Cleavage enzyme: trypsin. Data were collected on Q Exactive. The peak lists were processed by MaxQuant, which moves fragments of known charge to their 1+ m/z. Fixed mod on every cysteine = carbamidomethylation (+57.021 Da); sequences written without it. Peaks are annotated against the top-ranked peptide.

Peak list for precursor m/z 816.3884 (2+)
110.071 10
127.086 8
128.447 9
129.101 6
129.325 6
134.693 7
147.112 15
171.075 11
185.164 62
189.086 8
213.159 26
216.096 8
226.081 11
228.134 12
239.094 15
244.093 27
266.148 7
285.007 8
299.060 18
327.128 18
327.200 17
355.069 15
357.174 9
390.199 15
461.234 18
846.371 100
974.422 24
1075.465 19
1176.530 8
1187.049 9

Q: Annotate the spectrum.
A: 147.112 is y1 +K, 390.199 is y3 +NE, 461.234 is y4 +A, 846.371 is y7 +PCQ, 974.422 is y9 +GA, 1075.465 is y10 +T, 1176.530 is y11 +T, 213.159 is b2 +VI, 327.200 is b3 +N, 129.101 is y1-H2O, 185.164 is a2, 216.096 is internal-NE-CO, 226.081 is internal-NE-H2O, 228.134 is internal-IN, 244.093 is internal-NE, 357.174 is internal-INE

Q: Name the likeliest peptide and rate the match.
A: VINETTGAPCQANEK
Posterior probability: 99%